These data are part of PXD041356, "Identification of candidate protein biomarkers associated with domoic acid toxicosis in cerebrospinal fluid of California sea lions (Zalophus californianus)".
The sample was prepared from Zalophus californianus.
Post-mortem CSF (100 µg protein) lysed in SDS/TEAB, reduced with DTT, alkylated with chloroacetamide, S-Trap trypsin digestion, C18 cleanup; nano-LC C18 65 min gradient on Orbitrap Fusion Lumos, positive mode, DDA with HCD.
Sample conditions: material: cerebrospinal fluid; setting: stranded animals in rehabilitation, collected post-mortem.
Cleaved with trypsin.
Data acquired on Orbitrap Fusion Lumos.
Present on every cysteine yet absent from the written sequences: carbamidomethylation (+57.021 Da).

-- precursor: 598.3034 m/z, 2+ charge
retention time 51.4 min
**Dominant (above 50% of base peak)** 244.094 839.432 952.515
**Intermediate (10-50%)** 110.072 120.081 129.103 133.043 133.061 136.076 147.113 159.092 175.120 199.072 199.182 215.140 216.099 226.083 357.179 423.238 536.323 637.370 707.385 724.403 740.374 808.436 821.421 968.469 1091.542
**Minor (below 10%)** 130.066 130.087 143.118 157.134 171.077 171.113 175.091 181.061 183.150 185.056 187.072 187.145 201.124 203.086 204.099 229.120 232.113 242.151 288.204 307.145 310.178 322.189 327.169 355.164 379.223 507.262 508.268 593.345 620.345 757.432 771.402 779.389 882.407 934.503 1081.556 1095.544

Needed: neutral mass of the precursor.
It comes to 1194.592 Da, via (m/z − 1.00728) × 2.

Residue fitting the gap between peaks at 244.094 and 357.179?
Here the gap is 113.085, a match for leucine or isoleucine (L/I) with its residue mass of 113.084.

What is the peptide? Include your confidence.
1) NEIDSTLTFR | 0.99

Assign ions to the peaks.
120.081 (imm. F), 175.120 (y1), 187.145 (int(TL-CO)), 201.124 (int(ID-CO)), 215.140 (int(TL)), 216.099 (a2), 226.083 (b2-H2O), 229.120 (int(ID)), 244.094 (b2), 322.189 (y2), 357.179 (b3), 423.238 (y3), 536.323 (y4), 620.345 (y5-NH3), 637.370 (y5), 724.403 (y6), 821.421 (y7-H2O), 839.432 (y7), 934.503 (y8-H2O), 952.515 (y8), 1081.556 (y9)

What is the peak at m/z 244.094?
It is b2 at m/z 244.094: the first 2 residues (NE), charge 1+.

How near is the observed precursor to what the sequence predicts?
The error is +3.5 ppm, given a calculated m/z of 598.3013.